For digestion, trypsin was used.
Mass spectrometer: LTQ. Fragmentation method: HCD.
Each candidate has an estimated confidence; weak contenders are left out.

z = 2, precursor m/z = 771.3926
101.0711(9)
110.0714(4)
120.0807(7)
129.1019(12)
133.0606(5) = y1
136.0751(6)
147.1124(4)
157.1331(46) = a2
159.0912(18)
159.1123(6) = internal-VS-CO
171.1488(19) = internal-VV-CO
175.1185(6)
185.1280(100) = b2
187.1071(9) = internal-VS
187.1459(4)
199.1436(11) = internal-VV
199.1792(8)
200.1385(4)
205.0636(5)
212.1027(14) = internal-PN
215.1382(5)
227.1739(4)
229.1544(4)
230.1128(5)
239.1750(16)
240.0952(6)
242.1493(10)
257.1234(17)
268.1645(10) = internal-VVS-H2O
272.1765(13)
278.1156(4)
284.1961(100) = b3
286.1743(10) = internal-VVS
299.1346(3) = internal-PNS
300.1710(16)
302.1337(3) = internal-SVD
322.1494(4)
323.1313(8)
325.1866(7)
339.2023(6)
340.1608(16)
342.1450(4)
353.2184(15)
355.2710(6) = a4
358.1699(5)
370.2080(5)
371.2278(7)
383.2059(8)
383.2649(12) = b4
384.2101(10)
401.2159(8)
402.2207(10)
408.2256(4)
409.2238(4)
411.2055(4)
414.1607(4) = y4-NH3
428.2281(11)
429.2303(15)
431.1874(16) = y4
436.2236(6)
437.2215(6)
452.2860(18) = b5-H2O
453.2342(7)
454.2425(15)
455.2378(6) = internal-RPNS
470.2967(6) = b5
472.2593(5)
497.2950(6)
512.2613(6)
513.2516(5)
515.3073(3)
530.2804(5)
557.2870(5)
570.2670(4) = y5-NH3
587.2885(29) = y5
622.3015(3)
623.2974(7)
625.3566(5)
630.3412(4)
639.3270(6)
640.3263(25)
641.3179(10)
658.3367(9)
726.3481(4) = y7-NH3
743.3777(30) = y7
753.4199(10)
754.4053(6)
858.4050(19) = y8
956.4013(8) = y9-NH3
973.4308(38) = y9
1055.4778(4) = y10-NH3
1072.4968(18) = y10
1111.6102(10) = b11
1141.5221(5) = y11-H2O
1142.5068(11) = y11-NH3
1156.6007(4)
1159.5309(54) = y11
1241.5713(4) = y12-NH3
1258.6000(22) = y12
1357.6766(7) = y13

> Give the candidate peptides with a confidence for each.
1) AIVVSVDDGVRPNSN - 90%

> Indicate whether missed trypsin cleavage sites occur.
No.

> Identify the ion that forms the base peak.
Ion b3 is the peak at m/z 284.1961: the first 3 residues (AIV), charge 1+.

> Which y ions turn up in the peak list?
y1, y4, y5, y7, y8, y9, y10, y11, y12 and y13.